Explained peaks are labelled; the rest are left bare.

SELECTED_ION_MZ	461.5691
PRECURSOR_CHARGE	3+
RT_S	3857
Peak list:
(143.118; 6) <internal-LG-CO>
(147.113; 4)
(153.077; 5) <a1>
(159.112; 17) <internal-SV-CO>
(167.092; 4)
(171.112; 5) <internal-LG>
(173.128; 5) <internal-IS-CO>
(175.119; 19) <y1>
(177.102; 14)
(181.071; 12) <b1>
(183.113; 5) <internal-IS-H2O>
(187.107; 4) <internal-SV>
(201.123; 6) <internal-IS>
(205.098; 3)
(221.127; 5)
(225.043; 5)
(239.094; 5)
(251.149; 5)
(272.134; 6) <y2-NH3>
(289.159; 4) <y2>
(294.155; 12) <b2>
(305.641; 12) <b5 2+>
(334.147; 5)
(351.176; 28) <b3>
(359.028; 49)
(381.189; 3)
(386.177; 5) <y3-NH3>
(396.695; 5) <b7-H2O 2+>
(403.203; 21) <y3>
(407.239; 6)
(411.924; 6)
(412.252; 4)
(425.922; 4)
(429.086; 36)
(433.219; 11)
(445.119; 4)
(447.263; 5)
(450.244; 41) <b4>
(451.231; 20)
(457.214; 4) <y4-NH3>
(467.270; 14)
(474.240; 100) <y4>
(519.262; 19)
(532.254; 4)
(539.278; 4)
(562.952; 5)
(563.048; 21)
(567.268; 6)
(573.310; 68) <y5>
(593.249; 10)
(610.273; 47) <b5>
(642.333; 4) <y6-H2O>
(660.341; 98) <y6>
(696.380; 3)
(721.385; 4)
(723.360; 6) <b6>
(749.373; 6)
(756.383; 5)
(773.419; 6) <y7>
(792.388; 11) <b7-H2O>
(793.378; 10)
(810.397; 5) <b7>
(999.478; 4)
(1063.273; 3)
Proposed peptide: (carb)-HLGVC(cam)ISVANNR
ID confidence: 50%
Next best: (carb)-HIGVC(cam)ISVANNR, probability 50%

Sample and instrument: organism=Homo sapiens. Recorded for this sample: strain: NB4; material: cells; medium: RPMI-1640; method: label-free nanoLC-MS/MS, Q Exactive, Top10 HCD. The peptides result from digestion with trypsin. Fragmentation was carried out by HCD.